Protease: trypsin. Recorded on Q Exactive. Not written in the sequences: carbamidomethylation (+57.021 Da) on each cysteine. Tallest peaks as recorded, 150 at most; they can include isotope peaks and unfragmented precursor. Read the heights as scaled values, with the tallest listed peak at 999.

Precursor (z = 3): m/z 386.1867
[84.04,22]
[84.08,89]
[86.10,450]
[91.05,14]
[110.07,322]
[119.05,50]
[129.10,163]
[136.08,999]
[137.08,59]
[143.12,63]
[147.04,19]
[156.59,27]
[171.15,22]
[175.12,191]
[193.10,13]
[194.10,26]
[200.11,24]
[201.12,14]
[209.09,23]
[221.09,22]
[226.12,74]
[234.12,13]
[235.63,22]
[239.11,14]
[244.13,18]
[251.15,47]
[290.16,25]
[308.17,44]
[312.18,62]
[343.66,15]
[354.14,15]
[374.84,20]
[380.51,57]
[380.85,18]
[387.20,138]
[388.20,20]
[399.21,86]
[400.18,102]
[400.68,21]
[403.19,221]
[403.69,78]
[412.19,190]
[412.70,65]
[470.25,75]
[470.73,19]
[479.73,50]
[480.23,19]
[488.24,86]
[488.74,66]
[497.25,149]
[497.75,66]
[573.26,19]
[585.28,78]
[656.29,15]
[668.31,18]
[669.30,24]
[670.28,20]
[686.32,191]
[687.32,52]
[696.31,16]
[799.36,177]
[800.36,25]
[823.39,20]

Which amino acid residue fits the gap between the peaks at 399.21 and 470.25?
That is a gap of 71.04, so it matches alanine (A) (residue mass 71.04).

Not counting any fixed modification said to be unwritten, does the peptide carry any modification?
No, none.

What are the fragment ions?
175.12 = y1+ +R, 312.18 = y2+ +H, 156.59 = y2++, 399.21 = y3+ +S, 200.11 = y3++, 470.25 = y4+ +A, 235.63 = y4++, 585.28 = y5+ +D, 686.32 = y6+ +T, 343.66 = y6++, 823.39 = y7+ +H, 412.19 = y7++, 497.25 = y9++ +GL, 221.09 = b2+ +YG, 668.31 = y6-H2O+, 403.19 = y7-H2O++, 488.24 = y9-H2O++, 669.30 = b6-H2O+, 193.10 = a2+, 380.51 = p-NH3+++, 239.11 = int. HT, 251.15 = int. LH, 308.17 = int. GLH, 354.14 = int. HTD, 86.10 = immonium L/I, 110.07 = immonium H, 136.08 = immonium Y, 137.08 = immonium Y M+1, 380.85 = p-NH3+++ M+1, 403.69 = y7-H2O++ M+1, 412.70 = y7++ M+1, 488.74 = y9-H2O++ M+1, 497.75 = y9++ M+1, 687.32 = y6+ M+1

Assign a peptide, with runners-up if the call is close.
YGLHTDASHR (prob. 99%)

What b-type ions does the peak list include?
b2.